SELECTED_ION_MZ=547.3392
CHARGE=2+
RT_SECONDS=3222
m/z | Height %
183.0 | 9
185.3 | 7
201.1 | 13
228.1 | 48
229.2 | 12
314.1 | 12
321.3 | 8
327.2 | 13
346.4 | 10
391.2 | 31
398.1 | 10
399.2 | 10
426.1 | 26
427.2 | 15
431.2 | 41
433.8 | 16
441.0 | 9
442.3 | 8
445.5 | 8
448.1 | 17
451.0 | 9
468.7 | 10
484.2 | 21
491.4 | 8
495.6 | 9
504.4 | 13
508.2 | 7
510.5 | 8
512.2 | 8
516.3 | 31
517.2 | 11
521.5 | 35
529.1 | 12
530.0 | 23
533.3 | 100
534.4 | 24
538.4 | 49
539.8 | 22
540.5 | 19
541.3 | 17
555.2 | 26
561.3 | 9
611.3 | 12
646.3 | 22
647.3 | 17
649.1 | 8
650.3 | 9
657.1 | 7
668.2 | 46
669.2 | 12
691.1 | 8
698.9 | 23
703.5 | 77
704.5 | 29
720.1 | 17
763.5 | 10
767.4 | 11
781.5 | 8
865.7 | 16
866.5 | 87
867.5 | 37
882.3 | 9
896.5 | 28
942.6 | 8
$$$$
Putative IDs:
* LNYGIPAIVK(+6) (prob. 0.55)
Precursor neutral mass: 1092.664 Da
Labelled peaks:
mz,ion
228.1,b2
391.2,b3
431.2,b4-NH3
433.8,y8(2+)
448.1,b4
533.3,y5
534.4,y5 M+1
538.4,prec-H2O(2+)
561.3,b5
646.3,y6
703.5,y7
704.5,y7 M+1
866.5,y8
867.5,y8 M+1

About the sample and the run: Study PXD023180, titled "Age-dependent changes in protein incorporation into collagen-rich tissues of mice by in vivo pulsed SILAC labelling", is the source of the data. The material is from Mus musculus. Proteolysis was carried out with trypsin. How were the ions fragmented? By CID. Low-resolution MS/MS; allow 0.5 m/z on fragment masses.